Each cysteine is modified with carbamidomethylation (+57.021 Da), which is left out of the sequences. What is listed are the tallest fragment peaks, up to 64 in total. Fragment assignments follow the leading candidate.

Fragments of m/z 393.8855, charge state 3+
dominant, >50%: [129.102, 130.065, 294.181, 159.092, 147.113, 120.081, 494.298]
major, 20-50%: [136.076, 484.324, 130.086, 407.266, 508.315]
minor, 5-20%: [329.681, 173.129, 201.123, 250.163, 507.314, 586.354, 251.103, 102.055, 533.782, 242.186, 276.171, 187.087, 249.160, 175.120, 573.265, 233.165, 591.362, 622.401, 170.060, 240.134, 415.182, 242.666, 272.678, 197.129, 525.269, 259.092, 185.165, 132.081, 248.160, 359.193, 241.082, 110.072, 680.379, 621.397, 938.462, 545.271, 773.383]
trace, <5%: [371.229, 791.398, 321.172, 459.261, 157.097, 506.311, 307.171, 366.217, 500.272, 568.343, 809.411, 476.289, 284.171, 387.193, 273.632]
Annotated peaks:
147.113 → y1 +K
294.181 → y2 +F
407.266 → y3 +L
494.298 → y4 +S
680.379 → y5 +W
938.462 → y7 +EE
533.782 → y8++ +K
242.186 → b2 +LK
371.229 → b3 +E
500.272 → b4 +E
773.383 → b6 +WS
387.193 → b6++
129.102 → y1-H2O
130.086 → y1-NH3
276.171 → y2-H2O
476.289 → y4-H2O
525.269 → y8-NH3++
173.129 → int. SL-CO
201.123 → int. SL
241.082 → int. EE-H2O
259.092 → int. EE
573.265 → int. KEEW
102.055 → E immonium
120.081 → F immonium
159.092 → W immonium
ID: LKEEWSLFK - 0.99
Mods: none
Chemical formula: C57H86N12O15
Error: +0.9 ppm
Share of listed intensity explained: 58%
Taxon: Homo sapiens
Order not fixed by the main ion series: none

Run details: Species sampled: Homo sapiens. Sample details: strain: HEK293T; medium: DMEM with 10% fetal calf serum and 2 mM glutamine; method: Q Exactive, HCD, label-free. Cleavage enzyme: trypsin. MS2 fragmentation method: HCD.